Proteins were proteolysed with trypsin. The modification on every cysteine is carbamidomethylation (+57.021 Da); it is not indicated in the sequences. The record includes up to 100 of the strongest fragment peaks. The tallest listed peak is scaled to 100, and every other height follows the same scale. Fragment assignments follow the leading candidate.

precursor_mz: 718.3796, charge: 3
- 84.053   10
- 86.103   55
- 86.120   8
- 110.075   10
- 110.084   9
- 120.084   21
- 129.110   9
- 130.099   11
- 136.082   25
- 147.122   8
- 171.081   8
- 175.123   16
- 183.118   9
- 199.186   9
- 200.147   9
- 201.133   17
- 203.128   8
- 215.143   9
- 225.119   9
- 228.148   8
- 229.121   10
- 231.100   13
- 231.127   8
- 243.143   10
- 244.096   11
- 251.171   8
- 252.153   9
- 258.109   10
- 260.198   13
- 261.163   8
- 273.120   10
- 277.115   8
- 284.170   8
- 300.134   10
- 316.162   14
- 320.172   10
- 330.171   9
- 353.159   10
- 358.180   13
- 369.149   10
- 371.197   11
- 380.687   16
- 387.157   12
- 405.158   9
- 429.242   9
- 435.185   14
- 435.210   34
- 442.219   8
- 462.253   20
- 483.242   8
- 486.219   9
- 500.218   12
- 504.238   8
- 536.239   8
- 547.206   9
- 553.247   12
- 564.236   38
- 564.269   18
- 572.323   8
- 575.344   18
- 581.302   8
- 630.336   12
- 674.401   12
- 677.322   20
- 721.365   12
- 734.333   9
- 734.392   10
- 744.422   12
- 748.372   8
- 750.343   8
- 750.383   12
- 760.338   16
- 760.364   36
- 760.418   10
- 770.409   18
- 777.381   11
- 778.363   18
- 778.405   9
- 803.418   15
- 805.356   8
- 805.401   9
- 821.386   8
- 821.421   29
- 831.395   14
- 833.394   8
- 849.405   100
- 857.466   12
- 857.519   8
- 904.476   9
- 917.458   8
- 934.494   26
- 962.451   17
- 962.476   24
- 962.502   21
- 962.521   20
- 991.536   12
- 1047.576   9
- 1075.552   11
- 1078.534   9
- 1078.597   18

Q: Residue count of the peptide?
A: 19 residues in total.

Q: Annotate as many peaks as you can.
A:
129.110 → a1+
260.198 → y2+
320.172 → b2+
330.171 → b5-H2O++
380.687 → b6-H2O++
405.158 → internal SSTE
435.210 → b3+
462.253 → y4+
536.239 → a4+
547.206 → b4-NH3+
564.236 → b4+
575.344 → y5+
674.401 → y6+
677.322 → b5+
750.383 → a6+
760.364 → b6-H2O+
778.363 → b6+
803.418 → y7+
821.421 → a7+
831.395 → b7-H2O+
849.405 → b7+
904.476 → y8+
917.458 → y17++
934.494 → a8+
962.502 → b8+
991.536 → y9+
1047.576 → a9+
1075.552 → b9+
1078.534 → y10+

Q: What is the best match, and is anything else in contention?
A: RYDELTALLSSTEVISDIK
How sure: 0.99
Competing matches: none